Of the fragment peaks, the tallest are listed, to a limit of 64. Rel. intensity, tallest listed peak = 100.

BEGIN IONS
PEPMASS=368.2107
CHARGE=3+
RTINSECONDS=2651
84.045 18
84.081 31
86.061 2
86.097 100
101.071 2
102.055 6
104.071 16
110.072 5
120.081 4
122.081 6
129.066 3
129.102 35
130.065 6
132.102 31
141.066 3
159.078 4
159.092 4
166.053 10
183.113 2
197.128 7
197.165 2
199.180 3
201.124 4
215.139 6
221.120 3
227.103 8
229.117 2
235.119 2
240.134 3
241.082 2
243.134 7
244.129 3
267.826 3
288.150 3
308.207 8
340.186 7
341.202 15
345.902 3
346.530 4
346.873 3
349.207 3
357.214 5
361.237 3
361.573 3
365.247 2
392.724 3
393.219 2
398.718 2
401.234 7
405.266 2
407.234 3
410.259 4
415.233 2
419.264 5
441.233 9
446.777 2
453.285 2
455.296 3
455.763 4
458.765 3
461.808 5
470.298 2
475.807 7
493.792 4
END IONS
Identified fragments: 86.097 [imm(L/I)], 84.081 [imm(K-NH3)], 84.045 [imm(E-H2O)], 166.053 [y1], 441.233 [y4-CH4SO], 227.103 [b2-NH3], 340.186 [b3-NH3], 215.139 [y2-CH4SO], 102.055 [imm(E)], 357.214 [b3], 244.129 [b2], 470.298 [b4]
Candidate: KDILKPEIM[Oxidation]
Conf.: strong
Modifications: oxidation on M9
Molecular formula: C49H87N11O15S
Error: -0.1 ppm
Intensity explained: 43%
Backbone bonds with an ion: 4 of 8
Protein match: Exosome complex component RRP4 (EXOSC2, Q13868)
Position in protein: 269-277
Species: Homo sapiens
Order not fixed by the main ion series: K1-D2, K5-I8

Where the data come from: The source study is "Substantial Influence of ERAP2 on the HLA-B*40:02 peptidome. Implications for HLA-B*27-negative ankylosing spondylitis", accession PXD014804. The sample was obtained from Homo sapiens. The sample: strain: HMy2.C1R transfected with HLA-B*40:02; material: B lymphoblastoid cells; extract: HLA class I-bound peptides (W6/32 immunoaffinity, acid elution). The peptides under study were measured in the absence of a protease digestion step. Instrument: Q Exactive (fragmentation by HCD).